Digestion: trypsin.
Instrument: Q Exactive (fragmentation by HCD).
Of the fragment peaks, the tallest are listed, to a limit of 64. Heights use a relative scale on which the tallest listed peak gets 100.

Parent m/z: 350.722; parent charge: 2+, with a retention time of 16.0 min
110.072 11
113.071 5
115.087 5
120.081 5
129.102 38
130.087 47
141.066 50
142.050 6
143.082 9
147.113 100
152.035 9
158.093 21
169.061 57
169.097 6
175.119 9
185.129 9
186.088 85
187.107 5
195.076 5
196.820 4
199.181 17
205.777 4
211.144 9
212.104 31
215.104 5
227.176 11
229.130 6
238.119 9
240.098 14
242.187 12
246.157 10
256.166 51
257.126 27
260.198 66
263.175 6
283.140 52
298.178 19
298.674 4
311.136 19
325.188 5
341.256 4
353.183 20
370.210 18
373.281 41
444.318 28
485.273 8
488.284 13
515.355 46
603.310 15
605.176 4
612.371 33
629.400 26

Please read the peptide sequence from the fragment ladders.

Precursor m/z 350.722, charge 2+, neutral mass 699.429 Da.

y ladder (C-terminus first), start = water + proton (19.018):
y1 147.113: +128.095 = K
y2 260.198: +113.085 = L/I
y3 373.281: +113.083 = L/I
y4 444.318: +71.037 = A
y5 515.355: +71.037 = A
y6 629.400: +114.045 = N
Last y -> MH+ (whole peptide): 71.04 = A

From the N-terminus, the b series, with one proton (1.007) as its origin:
b2 186.088: +185.081 = maybe A + N, or G + Q; order not shown
b3 257.126: +71.038 = A

Result: ANAALLK, 699.428 Da (calculated). The ladders do not distinguish L from I.

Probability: 99%
Labelled peaks:
y1: 147.11
b2: 186.09
y2: 260.20
b2-NH3: 169.06
AAL internal: 256.17
y1-NH3: 130.09
y5: 515.36
y3: 373.28
y1-H2O: 129.10
y6-NH3: 612.37
y4: 444.32
b3: 257.13
y6: 629.40
a2: 158.09
b4-NH3: 311.14
NAAL internal: 370.21
LL-CO internal: 199.18
b3-NH3: 240.10
y2-H2O: 242.19
LL internal: 227.18
AA internal: 143.08
AL internal: 185.13
a3: 229.13
AA-CO internal: 115.09